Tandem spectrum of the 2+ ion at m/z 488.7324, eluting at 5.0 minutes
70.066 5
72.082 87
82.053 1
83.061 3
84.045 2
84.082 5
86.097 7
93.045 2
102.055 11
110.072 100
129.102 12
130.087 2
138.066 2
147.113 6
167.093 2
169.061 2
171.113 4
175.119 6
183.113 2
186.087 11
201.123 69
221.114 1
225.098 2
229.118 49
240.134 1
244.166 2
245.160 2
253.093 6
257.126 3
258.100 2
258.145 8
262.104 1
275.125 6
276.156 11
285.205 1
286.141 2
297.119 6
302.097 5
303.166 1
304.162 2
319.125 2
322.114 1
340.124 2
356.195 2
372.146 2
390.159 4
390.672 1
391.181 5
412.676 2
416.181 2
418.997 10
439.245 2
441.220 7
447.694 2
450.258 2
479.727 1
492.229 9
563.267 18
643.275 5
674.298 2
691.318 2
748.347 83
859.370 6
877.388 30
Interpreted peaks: 147.113 (y_1) | 276.156 (y_2) | 391.181 (y_3) | 492.229 (y_4) | 563.267 (y_5) | 748.347 (y_7) | 877.388 (y_8) | 229.118 (b_2) | 286.141 (b_3) | 129.102 (y_1-H2O) | 130.087 (y_1-NH3) | 674.298 (y_6-NH3) | 201.123 (a_2) | 258.145 (a_3) | 479.727 (precursor-H2O(2+)) | 186.087 (int GQ) | 257.126 (int GQA) | 72.082 (immonium V) | 84.045 (immonium E-H2O) | 84.082 (immonium K-NH3) | 102.055 (immonium E)
Rank 1: VEGQATDEK, 99%
PTMs: none
Precursor error: -0.7 ppm
Share of listed intensity explained: 65%
Source protein: SWI/SNF complex subunit SMARCC2 (SMARCC2, Q8TAQ2)
Residues: 761-769
Order not fixed by the main ion series: none

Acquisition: Sample: Homo sapiens. Sample conditions: strain: U2OS; treatment: hydroxyurea; time: 2 h; extract: His10-SUMO-2 conjugate purification (denaturing). Enzymatic digestion was performed using trypsin. Fragmentation was carried out by HCD.